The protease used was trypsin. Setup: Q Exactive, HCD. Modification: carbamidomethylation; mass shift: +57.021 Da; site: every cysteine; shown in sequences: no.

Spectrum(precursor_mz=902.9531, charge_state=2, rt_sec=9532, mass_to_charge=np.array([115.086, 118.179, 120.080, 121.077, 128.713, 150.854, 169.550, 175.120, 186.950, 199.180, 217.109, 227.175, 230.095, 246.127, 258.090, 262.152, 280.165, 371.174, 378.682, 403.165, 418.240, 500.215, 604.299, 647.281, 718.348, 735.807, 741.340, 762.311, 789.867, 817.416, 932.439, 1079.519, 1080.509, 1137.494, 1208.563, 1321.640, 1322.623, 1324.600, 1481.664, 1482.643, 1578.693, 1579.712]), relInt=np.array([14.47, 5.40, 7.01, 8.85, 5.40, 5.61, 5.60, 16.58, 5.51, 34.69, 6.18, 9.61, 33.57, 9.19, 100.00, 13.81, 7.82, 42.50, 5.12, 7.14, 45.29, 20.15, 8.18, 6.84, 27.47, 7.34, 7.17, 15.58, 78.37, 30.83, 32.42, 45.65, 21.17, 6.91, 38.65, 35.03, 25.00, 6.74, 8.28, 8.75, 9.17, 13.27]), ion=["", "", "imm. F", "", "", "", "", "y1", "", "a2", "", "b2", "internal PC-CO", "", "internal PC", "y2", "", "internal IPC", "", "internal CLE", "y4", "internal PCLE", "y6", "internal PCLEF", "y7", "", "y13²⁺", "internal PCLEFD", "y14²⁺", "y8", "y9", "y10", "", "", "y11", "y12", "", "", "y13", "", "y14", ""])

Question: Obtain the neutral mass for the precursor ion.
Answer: The m/z less the proton mass (1.00728), all multiplied by 2, is 1803.892 Da.

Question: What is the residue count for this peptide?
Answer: The peptide is 16 residues long.

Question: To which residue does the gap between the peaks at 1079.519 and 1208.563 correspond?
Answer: The two peaks differ by 129.044; this matches glutamate (E), residue mass 129.043.

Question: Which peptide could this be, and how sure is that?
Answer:
1) LIPCLEFDVNADGVSR: 0.99

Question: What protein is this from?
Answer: Ribulose bisphosphate carboxylase small subunit, chloroplastic (LOC112275362, A0A2K1ILR1), residues 99 to 114 (other genes whose proteins hold it: 2).